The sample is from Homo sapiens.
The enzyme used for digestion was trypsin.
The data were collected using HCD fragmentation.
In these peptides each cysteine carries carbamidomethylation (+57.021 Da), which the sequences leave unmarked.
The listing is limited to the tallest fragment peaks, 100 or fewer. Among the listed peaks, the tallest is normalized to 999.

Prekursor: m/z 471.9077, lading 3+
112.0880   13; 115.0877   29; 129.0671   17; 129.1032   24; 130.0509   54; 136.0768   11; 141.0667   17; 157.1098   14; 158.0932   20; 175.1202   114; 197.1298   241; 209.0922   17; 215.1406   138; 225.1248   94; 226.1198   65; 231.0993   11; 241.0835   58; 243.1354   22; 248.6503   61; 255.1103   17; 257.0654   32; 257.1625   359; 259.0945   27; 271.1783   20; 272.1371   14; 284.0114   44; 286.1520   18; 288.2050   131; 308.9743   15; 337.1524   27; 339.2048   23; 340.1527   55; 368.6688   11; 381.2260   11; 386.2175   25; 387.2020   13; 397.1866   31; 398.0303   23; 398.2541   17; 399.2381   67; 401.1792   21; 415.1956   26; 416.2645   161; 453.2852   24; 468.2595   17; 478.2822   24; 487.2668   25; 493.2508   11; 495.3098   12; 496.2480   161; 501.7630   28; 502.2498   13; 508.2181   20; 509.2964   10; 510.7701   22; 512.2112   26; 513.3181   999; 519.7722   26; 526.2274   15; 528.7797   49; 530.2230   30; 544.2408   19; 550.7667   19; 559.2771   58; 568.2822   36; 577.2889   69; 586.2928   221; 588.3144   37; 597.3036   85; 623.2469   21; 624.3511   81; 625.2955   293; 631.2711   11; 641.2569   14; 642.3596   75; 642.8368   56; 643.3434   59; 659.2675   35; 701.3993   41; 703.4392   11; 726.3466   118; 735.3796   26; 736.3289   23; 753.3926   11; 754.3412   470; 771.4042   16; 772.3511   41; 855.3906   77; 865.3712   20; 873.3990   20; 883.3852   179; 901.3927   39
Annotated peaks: 112.0880 Imm-R-NH3, 157.1098 y1-H2O, 158.0932 y1-NH3, 175.1202 y1, 215.1406 a2, 225.1248 b2-H2O, 226.1198 internal PQ, 231.0993 internal EE-CO, 241.0835 internal EE-H2O, 243.1354 b2, 248.6503 y4-NH3^2, 257.1625 y4^2, 259.0945 internal EE, 271.1783 y2-NH3, 272.1371 internal DR, 286.1520 internal RE, 288.2050 y2, 339.2048 internal PQL, 340.1527 b3-H2O, 397.1866 internal REE-H2O, 398.2541 y3-H2O, 399.2381 y3-NH3, 401.1792 internal DRE, 415.1956 internal REE, 416.2645 y3, 495.3098 y4-H2O, 513.3181 y4, 519.7722 y8-H2O^2, 528.7797 y8^2, 530.2230 internal DREE, 544.2408 internal REEE, 577.2889 y9-H2O^2, 586.2928 y9^2, 624.3511 y5-H2O, 625.2955 b5-H2O, 642.3596 y5, 642.8368 y10^2, 643.3434 y10^2+i, 753.3926 y6-H2O, 754.3412 b6-H2O, 771.4042 y6, 772.3511 b6, 873.3990 a7, 883.3852 b7-H2O, 901.3927 b7
First choice: ELDREEEPQLR (prob. 0.99)
PTMs: none
Monoisotopic mass: 1412.6896 Da
Precursor mass error: +8.3 ppm
Intensity explained: 72%
Bond coverage: 9 of 10
Protein: Protocadherin beta-16 (PCDHB16, Q9NRJ7)
Organism: Homo sapiens
Observed mass: 1412.701 Da